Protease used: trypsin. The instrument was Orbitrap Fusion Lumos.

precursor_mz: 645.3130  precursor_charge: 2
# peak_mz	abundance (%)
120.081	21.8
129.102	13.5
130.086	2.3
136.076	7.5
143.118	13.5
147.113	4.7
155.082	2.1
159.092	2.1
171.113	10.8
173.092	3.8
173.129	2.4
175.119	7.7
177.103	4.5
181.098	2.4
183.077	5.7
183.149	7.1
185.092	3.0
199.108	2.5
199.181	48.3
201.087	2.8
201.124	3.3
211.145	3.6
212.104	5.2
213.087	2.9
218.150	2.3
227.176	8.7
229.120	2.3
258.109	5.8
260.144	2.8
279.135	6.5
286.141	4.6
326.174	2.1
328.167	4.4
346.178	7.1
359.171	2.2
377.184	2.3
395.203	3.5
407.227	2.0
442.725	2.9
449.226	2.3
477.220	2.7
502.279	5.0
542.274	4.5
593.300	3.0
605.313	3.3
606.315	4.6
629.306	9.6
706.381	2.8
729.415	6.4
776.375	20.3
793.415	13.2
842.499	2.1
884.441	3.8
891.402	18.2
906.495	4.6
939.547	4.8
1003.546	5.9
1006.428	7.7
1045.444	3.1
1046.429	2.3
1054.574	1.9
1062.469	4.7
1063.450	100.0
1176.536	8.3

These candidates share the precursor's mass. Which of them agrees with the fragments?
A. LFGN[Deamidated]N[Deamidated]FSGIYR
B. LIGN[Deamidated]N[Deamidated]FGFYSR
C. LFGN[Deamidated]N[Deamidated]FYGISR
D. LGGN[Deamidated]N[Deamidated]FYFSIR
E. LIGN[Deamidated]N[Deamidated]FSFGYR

E, which is LIGN[Deamidated]N[Deamidated]FSFGYR.

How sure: 99%
Matched peaks: immonium F 120.081, immonium Y 136.076, internal IG-CO 143.118, internal IG 171.113, y1 175.119, a2 199.181, b2 227.176, internal IGN[Deamidated] 286.141, y3 395.203, y4 542.274, y5 629.306, y6 776.375, y7 891.402, y8 1006.428, y9-H2O 1045.444, y9-NH3 1046.429, y9 1063.450, y10 1176.536